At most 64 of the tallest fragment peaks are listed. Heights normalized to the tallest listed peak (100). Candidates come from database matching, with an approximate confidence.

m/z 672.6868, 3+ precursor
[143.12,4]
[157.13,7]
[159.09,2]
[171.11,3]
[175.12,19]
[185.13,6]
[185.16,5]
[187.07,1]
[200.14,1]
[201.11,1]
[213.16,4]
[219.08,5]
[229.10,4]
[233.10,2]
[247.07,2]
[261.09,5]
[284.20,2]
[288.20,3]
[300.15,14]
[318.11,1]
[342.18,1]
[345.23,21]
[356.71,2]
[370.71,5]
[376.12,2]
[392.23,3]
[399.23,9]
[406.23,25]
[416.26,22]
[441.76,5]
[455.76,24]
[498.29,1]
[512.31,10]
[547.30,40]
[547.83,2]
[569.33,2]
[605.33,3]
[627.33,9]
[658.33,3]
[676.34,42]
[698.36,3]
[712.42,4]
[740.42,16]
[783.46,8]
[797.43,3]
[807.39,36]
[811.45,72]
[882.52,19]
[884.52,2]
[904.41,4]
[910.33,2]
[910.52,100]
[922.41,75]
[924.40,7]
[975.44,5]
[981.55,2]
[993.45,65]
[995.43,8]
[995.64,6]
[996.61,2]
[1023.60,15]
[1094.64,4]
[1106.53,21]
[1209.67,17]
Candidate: LERPMIAVLADMEMAGIR, probability 99%
Formula: C86H150N24O25S3 | Mass error: +1.0 ppm | Cleavages seen: 14 of 17 | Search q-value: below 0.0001 | Protein's organism: Paracoccus denitrificans | Precursor neutral mass: 2015.039 Da | Residues the ladder does not order: L1-R3, P4-M5
Identified fragments:
- AV-CO internal, 143.12
- IA-CO internal, 157.13
- AV internal, 171.11
- y1, 175.12
- IA internal, 185.13
- VL-CO internal, 185.16
- AD internal, 187.07
- PM-CO internal, 201.11
- VL internal, 213.16
- DM-CO internal, 219.08
- PM internal, 229.10
- ME-CO internal, 233.10
- DM internal, 247.07
- ME internal, 261.09
- IAV internal, 284.20
- y2, 288.20
- LAD internal, 300.15
- ADM internal, 318.11
- PMI internal, 342.18
- y3, 345.23
- b6 2+, 370.71
- DME internal, 376.12
- b3, 399.23
- b7 2+, 406.23
- y4, 416.26
- b8 2+, 455.76
- b9 2+, 512.31
- y5, 547.30
- b10 2+, 547.83
- b11 2+, 605.33
- b5, 627.33
- y6-H2O, 658.33
- y6, 676.34
- a6, 712.42
- b6, 740.42
- a7, 783.46
- y7, 807.39
- b7, 811.45
- a8, 882.52
- y8-H2O, 904.41
- b8, 910.52
- y8, 922.41
- y9-H2O, 975.44
- y9, 993.45
- b9, 1023.60
- b10, 1094.64
- y10, 1106.53
- b11, 1209.67

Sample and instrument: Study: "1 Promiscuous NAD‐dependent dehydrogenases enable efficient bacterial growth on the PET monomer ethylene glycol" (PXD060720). Organism(s): Paracoccus denitrificans SD1. Sample conditions: material: cells. Enzyme used for proteolysis: trypsin. Measured on Orbitrap Exploris 480 (HCD).